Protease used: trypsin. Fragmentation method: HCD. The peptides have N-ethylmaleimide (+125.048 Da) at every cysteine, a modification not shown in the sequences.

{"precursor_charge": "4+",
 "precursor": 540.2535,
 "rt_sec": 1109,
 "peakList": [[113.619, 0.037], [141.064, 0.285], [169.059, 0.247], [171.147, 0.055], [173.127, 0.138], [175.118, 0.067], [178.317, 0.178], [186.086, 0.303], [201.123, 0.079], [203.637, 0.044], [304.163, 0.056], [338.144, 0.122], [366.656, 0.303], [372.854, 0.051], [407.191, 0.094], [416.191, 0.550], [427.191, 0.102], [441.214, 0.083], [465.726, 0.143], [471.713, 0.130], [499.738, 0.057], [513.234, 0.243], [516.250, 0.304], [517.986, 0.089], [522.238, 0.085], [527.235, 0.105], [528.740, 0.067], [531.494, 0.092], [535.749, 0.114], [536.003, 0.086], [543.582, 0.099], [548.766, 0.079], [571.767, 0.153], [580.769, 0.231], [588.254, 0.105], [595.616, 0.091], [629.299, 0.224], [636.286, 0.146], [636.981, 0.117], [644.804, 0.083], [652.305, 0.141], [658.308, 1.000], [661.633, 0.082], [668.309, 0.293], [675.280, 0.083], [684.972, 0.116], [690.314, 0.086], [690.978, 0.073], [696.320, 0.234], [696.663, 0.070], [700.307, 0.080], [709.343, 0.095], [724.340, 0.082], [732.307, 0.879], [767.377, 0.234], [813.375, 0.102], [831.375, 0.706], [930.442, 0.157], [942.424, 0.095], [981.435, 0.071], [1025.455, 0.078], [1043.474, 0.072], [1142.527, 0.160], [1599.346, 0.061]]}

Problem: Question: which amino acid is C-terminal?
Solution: Arginine [R].

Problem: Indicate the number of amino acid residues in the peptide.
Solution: Residues: 19.

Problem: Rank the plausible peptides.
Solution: ANSTRPNEQETVVGSM(+15.99)HER (confident, 99%)

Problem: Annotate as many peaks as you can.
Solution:
658.308  y17(3+)
732.307  y6
831.375  y7
416.191  y7(2+)
516.250  y9(2+)
186.086  b2
366.656  y6(2+)
668.309  y6-CH4SO
169.059  b2-NH3
513.234  b5-NH3
696.320  y18(3+)
767.377  y7-CH4SO
580.769  y10(2+)
629.299  y16(3+)
1142.527  y10-H2O
930.442  y8
571.767  y10-H2O(2+)
636.286  y11-NH3(2+)
465.726  y8(2+)
173.127  internal-TV-CO
338.144  y5(2+)
535.749  precursor-H2O(4+)
588.254  y4
427.191  b8-NH3(2+)
813.375  y7-H2O
543.582  y14(3+)
407.191  y7-H2O(2+)
595.616  y15(3+)
536.003  precursor-NH3(4+)
644.804  y11(2+)
675.280  y5
441.214  y3
724.340  b7-NH3
700.307  y12-H2O(2+)
201.123  internal-TV
981.435  b9-NH3
175.118  y1
499.738  b9(2+)
304.163  y2

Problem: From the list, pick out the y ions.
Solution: y1, y2, y3, y4, y5, y6, y7, y8, y9, y10, y11, y14, y15, y16, y17 and y18.

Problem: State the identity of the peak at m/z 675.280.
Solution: m/z 675.280 = y5; the last 5 residues (SMHER), charge 1+.

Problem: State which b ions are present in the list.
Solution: b2 and b9.